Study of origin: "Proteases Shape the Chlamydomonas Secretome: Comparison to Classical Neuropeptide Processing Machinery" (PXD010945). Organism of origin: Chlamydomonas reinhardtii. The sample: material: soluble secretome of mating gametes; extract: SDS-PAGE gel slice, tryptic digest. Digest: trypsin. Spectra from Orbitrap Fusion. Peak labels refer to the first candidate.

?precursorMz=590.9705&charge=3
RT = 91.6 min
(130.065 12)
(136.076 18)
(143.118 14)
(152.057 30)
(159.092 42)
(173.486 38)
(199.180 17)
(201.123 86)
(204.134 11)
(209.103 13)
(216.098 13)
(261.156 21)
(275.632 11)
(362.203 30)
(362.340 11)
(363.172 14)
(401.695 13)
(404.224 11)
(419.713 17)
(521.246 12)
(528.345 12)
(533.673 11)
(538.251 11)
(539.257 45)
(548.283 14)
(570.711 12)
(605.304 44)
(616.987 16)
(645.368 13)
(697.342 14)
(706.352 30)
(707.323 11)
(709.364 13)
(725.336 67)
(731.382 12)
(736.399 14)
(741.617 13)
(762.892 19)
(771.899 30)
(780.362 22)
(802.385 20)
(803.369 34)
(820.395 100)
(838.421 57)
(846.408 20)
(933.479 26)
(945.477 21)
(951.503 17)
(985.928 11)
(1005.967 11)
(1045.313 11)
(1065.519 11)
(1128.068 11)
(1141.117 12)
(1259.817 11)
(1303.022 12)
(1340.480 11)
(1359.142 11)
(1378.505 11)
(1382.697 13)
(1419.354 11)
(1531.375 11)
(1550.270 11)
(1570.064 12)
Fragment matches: 204.134: y2 +GK, 261.156: y3 +G, 362.203: y4 +T, 548.283: y5 +W, 605.304: y6 +G, 706.352: y7 +T, 820.395: y8 +N, 933.479: y9 +I, 209.103: b2 +AH, 539.257: b6, 725.336: b7 +W, 363.172: b7(2+), 838.421: b8 +L, 419.713: b8(2+), 951.503: b9 +I, 802.385: y8-H2O, 803.369: y8-NH3, 401.695: y8-H2O(2+), 521.246: b6-H2O, 707.323: b7-H2O, 697.342: a7, 216.098: int NT, 159.092: imm. W
First choice: AHGTTAWLINTGWTGGK (0.99)
Mods: none; Chemical formula: C80H119N23O23; Calculated monoisotopic mass: 1769.8849 Da; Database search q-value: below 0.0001; Protein: phosphoenolpyruvate carboxykinase (ATP) (CHLRE_02g141400v5, A8J0N7); Protein's organism: Chlamydomonas reinhardtii; Order not shown by the fragments: A1-H2, G3-A6, G16-K17